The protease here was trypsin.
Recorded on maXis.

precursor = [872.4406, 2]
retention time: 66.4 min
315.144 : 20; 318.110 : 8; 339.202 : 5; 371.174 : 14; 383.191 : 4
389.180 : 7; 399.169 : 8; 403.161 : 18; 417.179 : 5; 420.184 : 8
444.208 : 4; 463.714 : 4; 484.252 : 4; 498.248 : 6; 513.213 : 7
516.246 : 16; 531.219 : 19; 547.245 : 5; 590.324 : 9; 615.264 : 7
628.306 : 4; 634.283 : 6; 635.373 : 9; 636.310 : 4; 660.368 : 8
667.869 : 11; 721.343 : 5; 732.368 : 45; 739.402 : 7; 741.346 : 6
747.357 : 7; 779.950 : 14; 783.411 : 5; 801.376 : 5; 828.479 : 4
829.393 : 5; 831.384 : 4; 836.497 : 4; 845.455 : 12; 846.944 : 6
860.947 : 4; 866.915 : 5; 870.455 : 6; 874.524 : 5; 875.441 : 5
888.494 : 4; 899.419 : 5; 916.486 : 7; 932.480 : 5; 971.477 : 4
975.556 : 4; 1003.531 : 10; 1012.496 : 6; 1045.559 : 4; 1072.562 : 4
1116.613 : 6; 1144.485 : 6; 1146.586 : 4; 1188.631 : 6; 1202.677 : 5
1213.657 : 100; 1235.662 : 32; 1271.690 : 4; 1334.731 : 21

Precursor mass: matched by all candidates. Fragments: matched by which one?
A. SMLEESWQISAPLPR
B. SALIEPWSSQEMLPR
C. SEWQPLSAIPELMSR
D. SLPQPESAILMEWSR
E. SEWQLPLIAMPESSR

Candidate C: SEWQPLSAIPELMSR.

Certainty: 99%
Fragment assignments:
339.202 int(QPL)
403.161 b_3
513.213 b_4-H2O
531.219 b_4
732.368 y_6
741.346 b_6
845.455 y_7
899.419 b_8
916.486 y_8
1003.531 y_9
1012.496 b_9
1116.613 y_10
1213.657 y_11